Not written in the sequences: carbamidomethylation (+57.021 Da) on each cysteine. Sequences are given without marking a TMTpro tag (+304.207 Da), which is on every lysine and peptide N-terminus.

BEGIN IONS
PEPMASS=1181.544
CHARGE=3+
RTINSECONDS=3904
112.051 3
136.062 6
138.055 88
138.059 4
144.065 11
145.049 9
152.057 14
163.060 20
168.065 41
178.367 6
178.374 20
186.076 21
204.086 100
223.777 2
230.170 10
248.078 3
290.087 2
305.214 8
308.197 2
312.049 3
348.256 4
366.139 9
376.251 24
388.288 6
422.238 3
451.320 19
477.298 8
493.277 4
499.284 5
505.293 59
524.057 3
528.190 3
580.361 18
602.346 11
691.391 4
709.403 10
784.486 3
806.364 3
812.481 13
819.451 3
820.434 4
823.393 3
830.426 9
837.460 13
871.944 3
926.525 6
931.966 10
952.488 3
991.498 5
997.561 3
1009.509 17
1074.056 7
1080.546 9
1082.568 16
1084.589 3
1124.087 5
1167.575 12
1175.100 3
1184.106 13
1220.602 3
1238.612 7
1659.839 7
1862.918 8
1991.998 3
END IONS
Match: AEPPLN(+1378.48)ASAGDQEEK, probable, 90%
PTMs: an N-glycan of composition HexNAc2Hex6 on N6; Molecular formula: C132[13C]14H238N22[15N]4O73; Calculated monoisotopic mass: 3541.6062 Da; Share of listed intensity explained: 79%; Bonds covered: 13 of 14; Protein: Hypoxia up-regulated protein 1 (Hyou1, Q9JKR6); Position in protein: 926-940; Protein's organism: Mus musculus; Observed mass: 3541.610 Da; Residues the ladder does not order: P4-L5
Annotation: 138.055 is HexNAc fragment | 144.065 is HexNAc fragment | 168.065 is HexNAc-2H2O | 186.076 is HexNAc-H2O | 204.086 is HexNAc | 305.214 is intact tag | 308.197 is PPL internal | 348.256 is a1 | 366.139 is HexHexNAc | 376.251 is b1 | 422.238 is PPLN internal | 451.320 is y1 | 477.298 is a2 | 493.277 is PPLNA internal | 505.293 is b2 | 528.190 is Hex2HexNAc | 580.361 is y2 | 602.346 is b3 | 691.391 is y3-H2O | 709.403 is y3 | 784.486 is a5 | 812.481 is b5 | 819.451 is y4-H2O | 820.434 is y4-NH3 | 830.426 is y13++ | 837.460 is y4 | 926.525 is b6 | 952.488 is y5 | 991.498 is y6-H2O | 997.561 is b7 | 1009.509 is y6 | 1080.546 is y7 | 1082.568 is Y0++ | 1084.589 is b8 | 1167.575 is y8 | 1184.106 is Y1++ | 1220.602 is y9-H2O | 1238.612 is y9 | 1659.839 is y13

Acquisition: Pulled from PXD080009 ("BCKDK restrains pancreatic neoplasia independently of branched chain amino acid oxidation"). Species sampled: Mus musculus. The sample: material: pancreas tissue; extract: phosphopeptide enrichment (Fe-NTA). The proteins underwent trypsin digestion. Mass spectrometer: Orbitrap Fusion Lumos. Fragmentation method: HCD.